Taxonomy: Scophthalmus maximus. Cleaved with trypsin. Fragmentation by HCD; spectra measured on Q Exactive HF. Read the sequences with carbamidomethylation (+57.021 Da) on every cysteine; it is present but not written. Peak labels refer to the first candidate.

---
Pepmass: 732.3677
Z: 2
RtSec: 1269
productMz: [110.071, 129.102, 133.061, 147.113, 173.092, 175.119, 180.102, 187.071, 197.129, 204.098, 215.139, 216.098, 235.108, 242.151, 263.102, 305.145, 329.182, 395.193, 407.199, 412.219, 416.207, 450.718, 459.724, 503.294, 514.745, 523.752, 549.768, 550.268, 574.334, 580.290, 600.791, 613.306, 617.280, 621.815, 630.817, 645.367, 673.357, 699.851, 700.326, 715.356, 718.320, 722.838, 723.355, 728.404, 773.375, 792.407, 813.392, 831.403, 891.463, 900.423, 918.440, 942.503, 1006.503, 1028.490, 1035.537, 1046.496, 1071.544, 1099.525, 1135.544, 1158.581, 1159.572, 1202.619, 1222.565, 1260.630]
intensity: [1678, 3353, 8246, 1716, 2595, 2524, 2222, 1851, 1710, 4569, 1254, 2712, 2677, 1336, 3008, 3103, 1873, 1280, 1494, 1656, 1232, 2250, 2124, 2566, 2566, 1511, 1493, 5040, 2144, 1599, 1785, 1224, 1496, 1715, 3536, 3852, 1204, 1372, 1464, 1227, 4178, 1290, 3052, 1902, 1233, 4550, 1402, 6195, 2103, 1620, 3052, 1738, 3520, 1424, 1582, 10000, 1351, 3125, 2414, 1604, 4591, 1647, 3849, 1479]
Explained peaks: y1 +R at 175.119; y4 +TVQ at 503.294; y5 +A at 574.334; y6 +A at 645.367; y7 +M(ox) at 792.407; y8 +V at 891.463; y9 +D at 1006.503; y10 +E at 1135.544; y11 +S at 1222.565; b3 +AGI at 242.151; b4 +S at 329.182; y7-CH4SO at 728.404; y9-CH4SO at 942.503; y10-CH4SO at 1071.544; y11-CH4SO at 1158.581; p-H2O++ at 723.355
Possible identities:
1. AGISEDVM(ox)AATVQR [0.90]
PTMs: oxidation on M8
Elemental formula: C59H102N18O23S
Monoisotopic mass: 1462.7086 Da
Precursor mass error: +8.4 ppm
Bond coverage: 9 of 13
Measured neutral mass: 1462.721 Da